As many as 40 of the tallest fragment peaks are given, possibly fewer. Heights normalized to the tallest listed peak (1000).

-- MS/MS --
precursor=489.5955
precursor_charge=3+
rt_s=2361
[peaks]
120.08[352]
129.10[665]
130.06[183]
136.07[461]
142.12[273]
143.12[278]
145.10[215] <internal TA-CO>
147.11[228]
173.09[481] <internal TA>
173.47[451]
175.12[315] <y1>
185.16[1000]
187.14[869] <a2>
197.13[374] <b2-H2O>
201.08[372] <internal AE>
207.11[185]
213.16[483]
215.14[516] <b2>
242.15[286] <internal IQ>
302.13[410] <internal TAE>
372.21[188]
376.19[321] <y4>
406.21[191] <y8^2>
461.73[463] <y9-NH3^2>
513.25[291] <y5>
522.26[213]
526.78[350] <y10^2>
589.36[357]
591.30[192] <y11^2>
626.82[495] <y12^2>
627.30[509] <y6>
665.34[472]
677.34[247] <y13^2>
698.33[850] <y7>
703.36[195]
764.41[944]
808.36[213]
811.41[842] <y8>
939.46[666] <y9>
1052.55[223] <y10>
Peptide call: ITAEIQLANHGGSR 0.99
Molecular formula: C61H103N21O21; Monoisotopic mass: 1465.7637 Da; Cleavages seen: 11 of 13; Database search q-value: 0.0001; Source protein: Dolichyl-diphosphooligosaccharide--protein glycosyltransferase subunit 1 (ROHU_012195, A0A498NHG3); Organism: Labeo rohita

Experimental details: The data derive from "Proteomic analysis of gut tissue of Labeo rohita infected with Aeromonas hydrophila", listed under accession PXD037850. The sample under study is from Labeo rohita. Conditions of this sample: material: intestine tissue; treatment: vehicle (PBS injection); time: 48 hours post infection. Digestion: trypsin. Fragmentation was carried out by HCD, with Orbitrap Fusion as the instrument.